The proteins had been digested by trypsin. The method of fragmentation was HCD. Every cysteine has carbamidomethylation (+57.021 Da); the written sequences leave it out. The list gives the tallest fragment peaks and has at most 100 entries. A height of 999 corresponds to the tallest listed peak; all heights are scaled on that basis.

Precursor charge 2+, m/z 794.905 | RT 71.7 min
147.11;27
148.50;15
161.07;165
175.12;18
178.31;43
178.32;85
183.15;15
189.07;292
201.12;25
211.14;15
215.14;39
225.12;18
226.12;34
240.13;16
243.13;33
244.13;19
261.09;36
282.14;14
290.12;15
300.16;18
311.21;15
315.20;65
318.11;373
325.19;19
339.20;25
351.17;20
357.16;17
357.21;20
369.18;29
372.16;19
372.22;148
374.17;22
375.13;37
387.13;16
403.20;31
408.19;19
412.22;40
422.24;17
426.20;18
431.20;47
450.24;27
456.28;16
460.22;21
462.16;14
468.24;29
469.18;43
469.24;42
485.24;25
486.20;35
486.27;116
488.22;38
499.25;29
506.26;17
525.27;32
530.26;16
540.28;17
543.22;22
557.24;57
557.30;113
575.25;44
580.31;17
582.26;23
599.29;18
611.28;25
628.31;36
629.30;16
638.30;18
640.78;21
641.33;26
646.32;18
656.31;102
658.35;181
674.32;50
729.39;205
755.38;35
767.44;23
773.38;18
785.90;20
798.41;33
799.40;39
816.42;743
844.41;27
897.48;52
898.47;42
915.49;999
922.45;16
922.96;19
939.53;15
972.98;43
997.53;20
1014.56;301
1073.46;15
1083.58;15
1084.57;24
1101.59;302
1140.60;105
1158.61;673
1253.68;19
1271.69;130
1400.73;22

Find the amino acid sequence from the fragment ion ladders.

Taking the precursor at m/z 794.905 with its charge of 2+, we get a neutral mass of 1587.795 Da.

y series, C-terminal residue first, counted from water plus a proton (19.018):
y1 147.11: +128.09 = K
y3 315.20: +168.09 = a gap that fits A + P (order open)
y4 372.22: +57.02 = G
y5 486.27: +114.05 = N
y6 557.30: +71.03 = A
y7 658.35: +101.05 = T
y8 729.39: +71.04 = A
y9 816.42: +87.03 = S
y10 915.49: +99.07 = V
y11 1014.56: +99.07 = V
y12 1101.59: +87.03 = S
y13 1158.61: +57.02 = G
y14 1271.69: +113.08 = L/I
y15 1400.73: +129.04 = E
Step from the last y ion to MH+: 188.07 = a gap that fits G + M, or S + T (order open)

b series from the N-terminal end, starting value H+ (1.007):
b2 189.07: +188.06 = a gap that fits G + M, or S + T (order open)
b3 318.11: +129.04 = E
b4 431.20: +113.09 = L/I
b5 488.22: +57.02 = G
b6 575.25: +87.03 = S
b7 674.32: +99.07 = V
b8 773.38: +99.06 = V

The steps fix <gap 188.06>ELGSVVSATANG<gap 168.09>K, where a mass stands for residues that they leave open. L = Leu or Ile.

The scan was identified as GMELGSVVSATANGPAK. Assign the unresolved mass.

- GM: calculated 188.062, observed 188.06
- PA: calculated 168.090, observed 168.09
Peptide mass: 1587.793 Da (calculated).

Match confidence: near certain
Annotated peaks:
mz,ion
147.11,y1 +K
315.20,y3 +PA
372.22,y4 +G
486.27,y5 +N
557.30,y6 +A
658.35,y7 +T
729.39,y8 +A
816.42,y9 +S
915.49,y10 +V
1014.56,y11 +V
1101.59,y12 +S
1158.61,y13 +G
1271.69,y14 +L
1400.73,y15 +E
189.07,b2 +GM
318.11,b3 +E
431.20,b4 +L
488.22,b5 +G
575.25,b6 +S
674.32,b7 +V
773.38,b8 +V
201.12,y2-NH3
469.24,y5-NH3
540.28,y6-NH3
641.33,y7-NH3
798.41,y9-H2O
799.40,y9-NH3
897.48,y10-H2O
898.47,y10-NH3
997.53,y11-NH3
1083.58,y12-H2O
1084.57,y12-NH3
1140.60,y13-H2O
1253.68,y14-H2O
557.24,b6-H2O
656.31,b7-H2O
755.38,b8-H2O
161.07,a2
290.12,a3
403.20,a4
460.22,a5
646.32,a7
785.90,precursor-H2O++
215.14,EL-CO internal
225.12,EL-H2O internal
226.12,GPA internal
243.13,EL internal
244.13,GSV internal
261.09,ME internal
282.14,ELG-H2O internal
300.16,ELG internal
357.21,LGSV internal
374.17,MEL internal